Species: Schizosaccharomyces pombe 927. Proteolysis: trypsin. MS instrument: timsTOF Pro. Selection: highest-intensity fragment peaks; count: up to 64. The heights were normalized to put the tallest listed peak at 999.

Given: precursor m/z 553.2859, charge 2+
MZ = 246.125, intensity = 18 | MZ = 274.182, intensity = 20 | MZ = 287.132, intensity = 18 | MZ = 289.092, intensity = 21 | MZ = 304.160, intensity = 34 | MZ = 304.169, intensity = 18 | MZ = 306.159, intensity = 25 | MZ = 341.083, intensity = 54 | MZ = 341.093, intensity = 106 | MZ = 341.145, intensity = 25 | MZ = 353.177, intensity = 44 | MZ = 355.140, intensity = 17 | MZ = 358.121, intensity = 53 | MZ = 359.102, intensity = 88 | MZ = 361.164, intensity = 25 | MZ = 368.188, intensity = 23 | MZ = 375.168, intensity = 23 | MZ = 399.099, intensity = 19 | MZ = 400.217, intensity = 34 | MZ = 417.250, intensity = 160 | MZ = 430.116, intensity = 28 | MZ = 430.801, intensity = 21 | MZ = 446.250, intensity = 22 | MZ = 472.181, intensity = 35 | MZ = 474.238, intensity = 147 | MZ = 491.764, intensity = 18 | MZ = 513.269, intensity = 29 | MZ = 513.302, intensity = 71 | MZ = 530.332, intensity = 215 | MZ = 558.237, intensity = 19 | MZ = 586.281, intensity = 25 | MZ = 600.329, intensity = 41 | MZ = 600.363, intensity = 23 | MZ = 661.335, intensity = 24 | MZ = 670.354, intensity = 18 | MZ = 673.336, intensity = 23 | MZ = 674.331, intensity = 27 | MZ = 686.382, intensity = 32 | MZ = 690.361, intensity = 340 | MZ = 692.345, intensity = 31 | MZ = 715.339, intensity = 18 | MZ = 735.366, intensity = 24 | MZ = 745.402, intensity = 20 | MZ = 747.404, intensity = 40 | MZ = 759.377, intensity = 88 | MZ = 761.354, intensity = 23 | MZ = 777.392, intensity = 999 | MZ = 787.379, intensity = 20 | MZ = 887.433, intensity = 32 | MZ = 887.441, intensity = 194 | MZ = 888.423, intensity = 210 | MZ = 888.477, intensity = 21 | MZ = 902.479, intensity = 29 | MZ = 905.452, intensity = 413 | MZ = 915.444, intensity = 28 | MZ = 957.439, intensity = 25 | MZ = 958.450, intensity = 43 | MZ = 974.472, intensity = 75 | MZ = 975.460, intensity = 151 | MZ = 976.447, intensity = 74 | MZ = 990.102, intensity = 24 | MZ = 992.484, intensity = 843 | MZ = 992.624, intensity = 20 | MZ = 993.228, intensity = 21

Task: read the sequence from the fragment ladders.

Precursor m/z = 553.2859, charge = 2+, neutral mass = 1104.557 Da.

y ladder (C-terminus first), start = water + proton (19.018):
y2 304.160: +285.142 = maybe E + R, or V + W; order not shown
y3 417.250: +113.090 = L/I
y4 530.332: +113.082 = L/I
y5 690.361: +160.029 = C(+57.02)
y6 777.392: +87.031 = S
y7 905.452: +128.060 = Q
y8 992.484: +87.032 = S
Delta (MH+ - last y): 113.08 = L/I

Combined: LSQSC(+57.02)LL{285.142}. These steps give only the mass of each gap. Mass does not tell L from I, so L stands for either.

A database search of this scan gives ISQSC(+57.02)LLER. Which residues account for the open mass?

ER accounts for the 285.142 gap (calc. 285.144).
Peptide mass: 1104.560 Da (calculated).

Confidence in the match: 99%
Fragment ions:
304.160	y2 +ER
417.250	y3 +L
530.332	y4 +L
690.361	y5 +C(+57.02)
777.392	y6 +S
905.452	y7 +Q
992.484	y8 +S
287.132	y2-NH3
400.217	y3-NH3
513.302	y4-NH3
673.336	y5-NH3
759.377	y6-H2O
887.441	y7-H2O
888.423	y7-NH3
974.472	y8-H2O
975.460	y8-NH3
558.237	b5-H2O
474.238	int(SC(+57.02)LL)